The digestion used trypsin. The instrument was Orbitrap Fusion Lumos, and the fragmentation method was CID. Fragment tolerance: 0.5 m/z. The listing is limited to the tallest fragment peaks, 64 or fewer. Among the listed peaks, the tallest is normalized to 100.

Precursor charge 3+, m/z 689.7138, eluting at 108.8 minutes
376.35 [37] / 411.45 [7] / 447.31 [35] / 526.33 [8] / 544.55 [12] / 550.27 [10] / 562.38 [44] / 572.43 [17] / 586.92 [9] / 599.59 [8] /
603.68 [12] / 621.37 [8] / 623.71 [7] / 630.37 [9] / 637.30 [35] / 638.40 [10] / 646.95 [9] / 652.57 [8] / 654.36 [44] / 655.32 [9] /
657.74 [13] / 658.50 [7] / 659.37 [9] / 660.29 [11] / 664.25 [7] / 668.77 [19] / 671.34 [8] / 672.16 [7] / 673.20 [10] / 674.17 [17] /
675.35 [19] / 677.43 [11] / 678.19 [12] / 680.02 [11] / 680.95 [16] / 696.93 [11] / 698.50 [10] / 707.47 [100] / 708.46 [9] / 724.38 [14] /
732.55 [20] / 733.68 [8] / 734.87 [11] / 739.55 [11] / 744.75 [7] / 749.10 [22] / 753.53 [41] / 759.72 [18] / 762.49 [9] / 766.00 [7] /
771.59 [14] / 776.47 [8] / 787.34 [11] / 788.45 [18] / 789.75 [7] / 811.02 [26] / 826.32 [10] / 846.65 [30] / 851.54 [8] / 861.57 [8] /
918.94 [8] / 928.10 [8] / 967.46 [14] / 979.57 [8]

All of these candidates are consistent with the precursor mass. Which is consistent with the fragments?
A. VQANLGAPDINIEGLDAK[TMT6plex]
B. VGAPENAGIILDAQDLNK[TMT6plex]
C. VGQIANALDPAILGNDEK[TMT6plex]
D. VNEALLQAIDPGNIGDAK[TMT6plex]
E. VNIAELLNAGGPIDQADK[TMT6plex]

Option A. b and y ions that find a matching peak: 13 for A, 3 for B, 6 for C, 5 for D and 5 for E.

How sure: high
Peak identities: y1 = 376.35, y2 = 447.31, b5 = 526.33, y3 = 562.38, b7 = 654.36, b7 M+1 = 655.32, y4 = 675.35, b14^2+ = 696.93, y11^2+ = 707.47, y5 = 732.55, y5 M+1 = 733.68, b15^2+ = 753.53, y13^2+ = 771.59, b16^2+ = 811.02, b17^2+ = 846.65, y6 = 861.57, b10 = 979.57